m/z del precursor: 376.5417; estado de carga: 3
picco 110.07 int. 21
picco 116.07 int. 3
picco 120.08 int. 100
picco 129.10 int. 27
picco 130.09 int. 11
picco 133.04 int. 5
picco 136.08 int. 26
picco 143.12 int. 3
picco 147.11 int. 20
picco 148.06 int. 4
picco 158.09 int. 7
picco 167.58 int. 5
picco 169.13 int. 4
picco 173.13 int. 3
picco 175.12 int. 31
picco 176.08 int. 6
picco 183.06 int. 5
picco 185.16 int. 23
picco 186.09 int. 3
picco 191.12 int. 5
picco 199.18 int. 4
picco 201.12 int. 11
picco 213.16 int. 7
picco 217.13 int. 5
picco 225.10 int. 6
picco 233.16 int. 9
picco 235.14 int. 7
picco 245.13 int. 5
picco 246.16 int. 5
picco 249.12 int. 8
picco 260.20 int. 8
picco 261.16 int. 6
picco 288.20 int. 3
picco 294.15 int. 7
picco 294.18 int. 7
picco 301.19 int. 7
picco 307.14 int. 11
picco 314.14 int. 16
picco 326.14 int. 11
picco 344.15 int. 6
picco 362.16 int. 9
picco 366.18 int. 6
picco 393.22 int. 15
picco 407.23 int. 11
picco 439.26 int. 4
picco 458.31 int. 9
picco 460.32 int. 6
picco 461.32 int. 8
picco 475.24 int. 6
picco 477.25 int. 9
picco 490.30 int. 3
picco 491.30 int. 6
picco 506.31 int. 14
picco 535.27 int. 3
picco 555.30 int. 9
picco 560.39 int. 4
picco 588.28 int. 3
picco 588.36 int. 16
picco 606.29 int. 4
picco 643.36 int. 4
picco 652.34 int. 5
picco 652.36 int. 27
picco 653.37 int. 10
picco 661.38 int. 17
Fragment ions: 175.12 [y1 +R], 246.16 [y2 +A], 393.22 [y3 +F], 506.31 [y4 +L], 653.37 [y5 +F], 225.10 [b2 +HS], 362.16 [b3 +H], 475.24 [b4 +L], 477.25 [b8^2+], 158.09 [y1-17], 344.15 [b3-18], 110.07 [imm. H], 120.08 [imm. F]
Putative IDs:
* HSHLFLFAR (near certain)
Elemental formula: C54H78N16O11 | Monoisotopic mass: 1126.6036 Da | Mass error: -0.3 ppm | Precursor neutral mass: 1126.603 Da

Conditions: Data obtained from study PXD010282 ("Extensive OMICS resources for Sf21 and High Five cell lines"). Species listed for the study: Spodoptera frugiperda and Trichoplusia ni. Recorded for this sample: strain: Sf21; material: cells; extract: tryptic peptides, high pH reversed-phase prefractionated; method: MaxQuant Andromeda peak list, HCD FTMS. Cleavage enzyme: trypsin. Peaks come from MaxQuant's processed lists, in which most multiply charged fragments are given as 1+.